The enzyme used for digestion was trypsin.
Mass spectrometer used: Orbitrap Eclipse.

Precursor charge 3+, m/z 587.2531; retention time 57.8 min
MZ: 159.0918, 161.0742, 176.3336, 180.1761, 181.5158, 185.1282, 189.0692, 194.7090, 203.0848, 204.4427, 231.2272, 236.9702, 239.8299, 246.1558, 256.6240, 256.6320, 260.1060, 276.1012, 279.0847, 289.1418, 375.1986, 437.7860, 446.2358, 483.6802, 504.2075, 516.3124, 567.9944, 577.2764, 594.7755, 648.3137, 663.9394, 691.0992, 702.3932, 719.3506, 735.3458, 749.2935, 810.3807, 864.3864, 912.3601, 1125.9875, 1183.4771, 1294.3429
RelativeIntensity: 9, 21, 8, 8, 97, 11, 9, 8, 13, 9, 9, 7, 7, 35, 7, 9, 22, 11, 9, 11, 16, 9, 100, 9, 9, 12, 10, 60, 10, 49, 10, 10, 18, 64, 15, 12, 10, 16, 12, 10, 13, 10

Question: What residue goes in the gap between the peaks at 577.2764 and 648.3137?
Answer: They sit 71.0373 apart, and that matches alanine (A) (residue mass 71.0371).

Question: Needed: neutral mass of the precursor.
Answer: The expression (m/z − 1.00728) × 3 evaluates to 1758.737 Da.

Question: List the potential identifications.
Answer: GMAVDM[Oxidation]AGYEAAMAEAR
Conf.: 0.95

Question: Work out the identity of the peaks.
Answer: y4 = 446.2358, y7 = 719.3506, y5 = 577.2764, y6 = 648.3137, y2 = 246.1558, b3 = 260.1060, a2 = 161.0742, y3 = 375.1986, b12 = 1183.4771, int. MA = 203.0848, b8 = 749.2935, b9 = 912.3601, y5^2 = 289.1418, int. M[Oxidation]AG = 276.1012, b2 = 189.0692

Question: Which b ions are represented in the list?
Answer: b2, b3, b8, b9 and b12.

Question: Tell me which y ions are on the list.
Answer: y2, y3, y4, y5, y6 and y7.